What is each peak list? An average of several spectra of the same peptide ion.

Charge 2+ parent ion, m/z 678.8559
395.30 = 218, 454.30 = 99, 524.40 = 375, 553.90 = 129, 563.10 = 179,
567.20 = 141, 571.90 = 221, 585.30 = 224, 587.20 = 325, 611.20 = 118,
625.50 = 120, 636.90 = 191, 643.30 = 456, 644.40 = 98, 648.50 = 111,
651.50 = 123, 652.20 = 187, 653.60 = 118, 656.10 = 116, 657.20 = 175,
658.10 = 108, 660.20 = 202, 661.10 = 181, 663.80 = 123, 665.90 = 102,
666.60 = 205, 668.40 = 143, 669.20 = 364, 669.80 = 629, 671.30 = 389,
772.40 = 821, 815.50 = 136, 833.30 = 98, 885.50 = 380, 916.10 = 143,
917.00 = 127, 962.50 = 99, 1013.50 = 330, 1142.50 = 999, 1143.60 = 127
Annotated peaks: 395.30 -> y3; 454.30 -> b4-H2O; 524.40 -> y4; 571.90 -> y9++; 585.30 -> b5; 668.40 -> b6-H2O; 669.80 -> precursor-H2O++; 671.30 -> y5; 772.40 -> y6; 815.50 -> b7-H2O; 833.30 -> b7; 885.50 -> y7; 962.50 -> b8; 1013.50 -> y8; 1142.50 -> y9; 1143.60 -> y9 M+1
Call: TIEQLTFETFK [0.99]
PTMs: none
Chemical formula: C63H97N13O20
Calculated monoisotopic mass: 1355.6973 Da
Intensity explained: 56%

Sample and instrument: The biological source of the sample is Schizosaccharomyces pombe. Fragmentation: CID. Fragments were measured at unit resolution, so match them within 0.5 m/z.